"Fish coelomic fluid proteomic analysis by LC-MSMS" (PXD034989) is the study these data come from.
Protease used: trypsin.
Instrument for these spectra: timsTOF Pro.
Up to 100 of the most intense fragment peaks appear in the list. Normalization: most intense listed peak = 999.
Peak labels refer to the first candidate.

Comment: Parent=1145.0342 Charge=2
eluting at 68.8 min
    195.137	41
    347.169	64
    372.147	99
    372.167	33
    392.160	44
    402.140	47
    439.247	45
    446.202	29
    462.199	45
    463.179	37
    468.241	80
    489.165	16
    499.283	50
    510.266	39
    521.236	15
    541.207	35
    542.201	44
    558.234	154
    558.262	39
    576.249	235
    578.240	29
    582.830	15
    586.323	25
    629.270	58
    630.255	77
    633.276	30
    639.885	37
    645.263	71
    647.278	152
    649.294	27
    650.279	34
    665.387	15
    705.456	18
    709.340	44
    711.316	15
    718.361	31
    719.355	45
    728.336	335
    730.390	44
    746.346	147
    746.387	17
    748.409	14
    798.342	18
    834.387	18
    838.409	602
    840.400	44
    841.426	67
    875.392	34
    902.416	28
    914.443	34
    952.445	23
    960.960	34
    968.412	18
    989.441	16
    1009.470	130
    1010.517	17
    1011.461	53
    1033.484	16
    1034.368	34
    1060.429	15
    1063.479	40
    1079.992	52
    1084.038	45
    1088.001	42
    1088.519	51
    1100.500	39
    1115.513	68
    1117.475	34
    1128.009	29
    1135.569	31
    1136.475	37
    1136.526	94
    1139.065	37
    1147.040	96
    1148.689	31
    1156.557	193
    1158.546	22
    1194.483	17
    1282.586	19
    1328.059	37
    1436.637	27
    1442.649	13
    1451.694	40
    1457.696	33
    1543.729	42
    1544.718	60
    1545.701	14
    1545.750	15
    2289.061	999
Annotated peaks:
ion	m/z
precursor	2289.061
y7	838.409
b7-18	728.336
b5	576.249
y10	1156.557
b5-18	558.234
b6	647.278
b7	746.346
y9	1009.470
precursor-17^2+	1136.526
y4	468.241
b6-17	630.255
b11-18	1115.513
b6-18	629.270
int(SC(cam)TI)	462.199
y20^2+	1088.001
y14	1543.729
int(C(cam)TIA)	446.202
y8	952.445
First choice: NSC(cam)TIAVSNSVFGNPC(cam)IGTYK
Confidence: 0.90
Modifications: carbamidomethylation on C3 and carbamidomethylation on C16; Chemical formula: C97H153N27O33S2; Precursor error: -1.2 ppm; Intensity explained: 59%; Bonds covered: 9 of 20; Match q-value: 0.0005; Protein: SUEL-type lectin domain-containing protein (LOC116040851, A0A8C9X691); Protein positions: 194-214; Stretches of unproven order: S2-I5, S8-V11, P15-I17, G18-K21